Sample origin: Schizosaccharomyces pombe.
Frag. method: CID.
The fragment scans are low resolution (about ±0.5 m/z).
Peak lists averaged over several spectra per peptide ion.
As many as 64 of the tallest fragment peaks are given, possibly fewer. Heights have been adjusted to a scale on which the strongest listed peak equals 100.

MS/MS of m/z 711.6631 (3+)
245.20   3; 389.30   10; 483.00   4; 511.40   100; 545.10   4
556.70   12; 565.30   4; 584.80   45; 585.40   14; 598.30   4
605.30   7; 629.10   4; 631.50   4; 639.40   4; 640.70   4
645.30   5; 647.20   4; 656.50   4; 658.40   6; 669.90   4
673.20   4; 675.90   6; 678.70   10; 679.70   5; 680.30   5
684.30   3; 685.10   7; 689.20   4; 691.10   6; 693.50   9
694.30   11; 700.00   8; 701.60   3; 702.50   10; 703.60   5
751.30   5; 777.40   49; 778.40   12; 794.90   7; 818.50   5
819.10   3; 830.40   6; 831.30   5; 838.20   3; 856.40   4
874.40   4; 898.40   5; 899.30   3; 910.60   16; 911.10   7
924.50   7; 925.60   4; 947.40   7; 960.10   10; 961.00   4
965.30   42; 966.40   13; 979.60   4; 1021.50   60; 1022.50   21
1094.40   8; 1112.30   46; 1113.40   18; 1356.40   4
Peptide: DVVC(+57.02)ASDAFFPFPDNIYR
Estimated confidence: confident, 99%
Modified residues: carbamidomethylation on C4
Calculated monoisotopic mass: 2131.9673 Da
Source protein: Bifunctional purine biosynthesis protein ade10 (ade10, O74928)
Species: Schizosaccharomyces pombe
Order taken from the database: D1-V2, N15-I16, Y17-R18
Assignments: 389.30 = y6^2+; 511.40 = y8^2+; 545.10 = b5; 556.70 = b10^2+; 565.30 = y4; 584.80 = y9^2+; 605.30 = b11^2+; 658.40 = y10^2+; 678.70 = b12^2+; 680.30 = y5; 694.30 = y11^2+; 751.30 = y12^2+; 777.40 = y6; 778.40 = y6 iso1; 794.90 = y13^2+; 818.50 = b8; 830.40 = y14^2+; 898.40 = b16^2+; 910.60 = y15^2+; 924.50 = y7; 925.60 = y7 iso1; 947.40 = b9-18; 960.10 = y16^2+; 965.30 = b9; 966.40 = b9 iso1; 1021.50 = y8; 1022.50 = y8 iso1; 1094.40 = b10-18; 1112.30 = b10; 1113.40 = b10 iso1